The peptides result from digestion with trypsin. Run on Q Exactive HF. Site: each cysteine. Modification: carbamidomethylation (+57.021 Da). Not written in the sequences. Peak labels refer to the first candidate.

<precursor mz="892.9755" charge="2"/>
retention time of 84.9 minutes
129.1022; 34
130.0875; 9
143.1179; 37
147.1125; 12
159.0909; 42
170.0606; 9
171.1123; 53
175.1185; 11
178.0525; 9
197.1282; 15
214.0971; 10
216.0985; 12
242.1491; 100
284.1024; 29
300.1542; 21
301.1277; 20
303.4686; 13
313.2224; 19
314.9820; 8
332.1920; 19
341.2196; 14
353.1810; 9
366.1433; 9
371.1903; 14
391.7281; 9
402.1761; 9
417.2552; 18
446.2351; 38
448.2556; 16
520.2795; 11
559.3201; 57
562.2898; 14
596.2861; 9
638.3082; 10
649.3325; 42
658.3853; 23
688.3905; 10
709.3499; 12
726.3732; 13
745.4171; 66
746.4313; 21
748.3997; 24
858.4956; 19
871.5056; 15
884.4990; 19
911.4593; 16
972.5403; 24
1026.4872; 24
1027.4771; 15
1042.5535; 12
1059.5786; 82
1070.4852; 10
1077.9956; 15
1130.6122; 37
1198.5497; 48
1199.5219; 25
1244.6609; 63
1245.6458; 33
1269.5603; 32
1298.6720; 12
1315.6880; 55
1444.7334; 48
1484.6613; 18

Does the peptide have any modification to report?
No reportable modification.

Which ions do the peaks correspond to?
147.1125 y1; 332.1920 y3; 446.2351 y4; 559.3201 y5; 658.3853 y6; 745.4171 y7; 858.4956 y8; 972.5403 y9; 1059.5786 y10; 1130.6122 y11; 1244.6609 y12; 1315.6880 y13; 1444.7334 y14; 171.1123 b2; 242.1491 b3; 341.2196 b4; 726.3732 b8; 129.1022 y1-H2O; 130.0875 y1-NH3; 1042.5535 y10-NH3; 1298.6720 y13-NH3; 638.3082 b7-NH3; 709.3499 b8-NH3; 143.1179 a2; 313.2224 a4; 300.1542 internal AVE; 371.1903 internal AVEA

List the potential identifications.
GLAVEANASNISVLNGQK (prob. 0.99)
Further peaks fit a co-eluting peptide: WNTNAGDDYVSNGPFK, 2+, precursor 892.90. Ions: 301.1277 b2; 402.1761 b3; 448.2556 y4; 649.3325 y6; 748.3997 y7; 911.4593 y8; 1026.4872 y9; 1484.6613 y14